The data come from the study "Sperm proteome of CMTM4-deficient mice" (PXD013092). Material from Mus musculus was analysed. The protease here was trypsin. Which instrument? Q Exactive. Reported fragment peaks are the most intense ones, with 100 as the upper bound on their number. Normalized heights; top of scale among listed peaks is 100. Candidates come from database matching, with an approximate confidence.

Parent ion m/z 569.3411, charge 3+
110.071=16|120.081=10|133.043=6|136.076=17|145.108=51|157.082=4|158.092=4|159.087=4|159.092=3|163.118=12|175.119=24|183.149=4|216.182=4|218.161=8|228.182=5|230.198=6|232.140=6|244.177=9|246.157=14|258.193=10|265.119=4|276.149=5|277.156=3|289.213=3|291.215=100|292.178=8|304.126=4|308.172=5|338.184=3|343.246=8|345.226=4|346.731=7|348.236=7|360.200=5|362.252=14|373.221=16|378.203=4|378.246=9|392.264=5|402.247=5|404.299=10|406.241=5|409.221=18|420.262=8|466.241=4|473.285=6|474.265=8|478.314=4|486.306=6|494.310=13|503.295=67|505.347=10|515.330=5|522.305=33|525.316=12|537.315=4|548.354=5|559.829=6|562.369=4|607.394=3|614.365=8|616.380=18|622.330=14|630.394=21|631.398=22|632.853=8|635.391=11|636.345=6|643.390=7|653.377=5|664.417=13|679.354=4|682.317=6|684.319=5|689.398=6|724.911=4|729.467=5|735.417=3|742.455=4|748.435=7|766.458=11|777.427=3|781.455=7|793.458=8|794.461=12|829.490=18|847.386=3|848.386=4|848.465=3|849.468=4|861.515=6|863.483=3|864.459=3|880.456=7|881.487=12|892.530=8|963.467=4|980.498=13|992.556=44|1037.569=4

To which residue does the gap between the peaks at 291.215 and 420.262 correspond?
Subtraction gives 129.047, which matches the residue mass of glutamate (E) (129.043).

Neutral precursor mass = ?
Neutral mass = 3 × (m/z − 1.00728) = 1705.001 Da.

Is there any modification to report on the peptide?
Yes, it has an iTRAQ 4-plex tag on the N-terminus, an iTRAQ 4-plex tag on K10 and an iTRAQ 4-plex tag on K12.

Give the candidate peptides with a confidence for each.
(itraq4)-LALGGLTEDK(itraq4)EK(itraq4) (0.99)

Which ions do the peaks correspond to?
291.215 y1 | 145.108 whole tag | 258.193 b1 | 420.262 y2 | 632.853 y9^2 | 346.731 y3^2 | 689.398 y10^2 | 230.198 a1 | 402.247 y2-H2O | 1037.569 y6 | 724.911 y11^2

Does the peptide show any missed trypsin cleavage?
1, namely after K10.

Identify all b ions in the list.
b1.

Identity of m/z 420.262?
The ion y2 accounts for m/z 420.262: the last 2 residues (EK), charge 1+.

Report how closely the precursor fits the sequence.
Using the theoretical m/z of 569.3402, one obtains an error of +1.6 ppm.